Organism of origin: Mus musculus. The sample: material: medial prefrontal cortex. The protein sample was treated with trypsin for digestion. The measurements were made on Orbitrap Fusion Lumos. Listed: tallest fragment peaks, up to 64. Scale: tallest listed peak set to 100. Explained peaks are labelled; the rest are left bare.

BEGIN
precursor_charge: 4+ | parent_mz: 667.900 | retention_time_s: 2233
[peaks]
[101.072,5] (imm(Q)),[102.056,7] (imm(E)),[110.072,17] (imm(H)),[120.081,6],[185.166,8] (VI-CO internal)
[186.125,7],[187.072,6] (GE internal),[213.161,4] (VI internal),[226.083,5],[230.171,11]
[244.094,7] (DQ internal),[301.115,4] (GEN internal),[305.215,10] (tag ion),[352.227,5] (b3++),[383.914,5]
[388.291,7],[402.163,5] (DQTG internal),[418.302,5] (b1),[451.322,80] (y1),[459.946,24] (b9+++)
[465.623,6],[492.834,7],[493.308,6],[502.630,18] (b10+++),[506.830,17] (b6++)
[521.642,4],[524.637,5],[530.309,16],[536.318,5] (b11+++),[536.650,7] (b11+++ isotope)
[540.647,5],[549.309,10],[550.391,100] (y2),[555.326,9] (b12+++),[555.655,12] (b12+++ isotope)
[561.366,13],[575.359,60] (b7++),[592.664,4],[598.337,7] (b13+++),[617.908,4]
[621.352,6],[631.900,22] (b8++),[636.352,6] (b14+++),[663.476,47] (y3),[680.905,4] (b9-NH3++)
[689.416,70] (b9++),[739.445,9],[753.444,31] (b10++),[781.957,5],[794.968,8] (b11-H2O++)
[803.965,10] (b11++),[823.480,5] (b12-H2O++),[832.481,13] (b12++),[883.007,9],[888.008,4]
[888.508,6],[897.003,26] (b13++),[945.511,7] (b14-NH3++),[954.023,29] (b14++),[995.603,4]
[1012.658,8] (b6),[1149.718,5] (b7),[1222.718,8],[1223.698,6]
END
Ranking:
1. [TMTpro]-LERPVIHIDQTGENVIVK[TMTpro] (almost certain)
Formula: C107[13C]14H204N28[15N]4O34
Calculated mass: 2667.5569 Da
Share of listed intensity explained: 80%
Bonds covered: 14 of 17
Organism: Mus musculus
Residues the ladder does not order: E2-R3, P4-I6